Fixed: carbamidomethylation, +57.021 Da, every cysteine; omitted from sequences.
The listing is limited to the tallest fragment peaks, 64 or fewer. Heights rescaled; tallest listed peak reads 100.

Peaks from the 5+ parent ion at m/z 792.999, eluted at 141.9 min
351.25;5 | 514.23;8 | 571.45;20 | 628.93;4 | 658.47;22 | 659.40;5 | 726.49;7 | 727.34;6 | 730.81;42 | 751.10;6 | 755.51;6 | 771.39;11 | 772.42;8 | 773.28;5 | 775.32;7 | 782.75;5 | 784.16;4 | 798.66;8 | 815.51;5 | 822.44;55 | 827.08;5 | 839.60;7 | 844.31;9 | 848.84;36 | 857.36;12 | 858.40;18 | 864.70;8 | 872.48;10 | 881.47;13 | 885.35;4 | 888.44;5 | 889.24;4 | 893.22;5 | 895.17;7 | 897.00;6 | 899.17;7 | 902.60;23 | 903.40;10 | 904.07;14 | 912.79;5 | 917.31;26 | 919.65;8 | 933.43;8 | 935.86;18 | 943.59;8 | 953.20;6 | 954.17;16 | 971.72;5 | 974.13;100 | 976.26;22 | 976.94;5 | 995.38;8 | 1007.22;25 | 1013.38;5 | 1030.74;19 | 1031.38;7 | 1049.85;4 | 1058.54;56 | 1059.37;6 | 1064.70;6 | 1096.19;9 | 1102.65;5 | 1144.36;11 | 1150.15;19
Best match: MFSTGNHPVEMLLPLHHLMEAGFDVDVATLSGYPVK[Label:13C(6)15N(2)] (prob. 99%)
Chemical formula: C173[13C]6H274N42[15N]2O51S3; Monoisotopic mass: 3959.9504 Da; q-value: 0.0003; Taxon: Staphylococcus aureus; Measured neutral mass: 3959.959 Da; Order not fixed by the main ion series: M1-H7, V9-L18, M19-D24, A28-T29, G32-Y33, P34-K36
Fragment matches: 351.25 y3 | 571.45 y5 | 628.93 y12++ | 658.47 y6 | 659.40 y6 M+1 | 771.39 y7 | 775.32 b7 | 872.48 b8 | 902.60 b24+++ | 935.86 b25+++ | 943.59 y9 | 954.17 y18++ | 974.13 b26+++ | 1007.22 b27+++ | 1030.74 y28+++ or b28+++

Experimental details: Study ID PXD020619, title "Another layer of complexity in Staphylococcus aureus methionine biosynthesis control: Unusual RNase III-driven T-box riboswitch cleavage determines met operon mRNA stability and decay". This one is from Staphylococcus aureus subsp. aureus str. Newman. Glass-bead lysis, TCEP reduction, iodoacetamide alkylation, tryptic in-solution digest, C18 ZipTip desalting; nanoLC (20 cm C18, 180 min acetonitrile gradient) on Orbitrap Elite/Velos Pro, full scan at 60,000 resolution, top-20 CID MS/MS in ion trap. Enzyme: trypsin. Method used for fragmentation: CID. Fragment masses are of low resolution, good to about 0.5 m/z.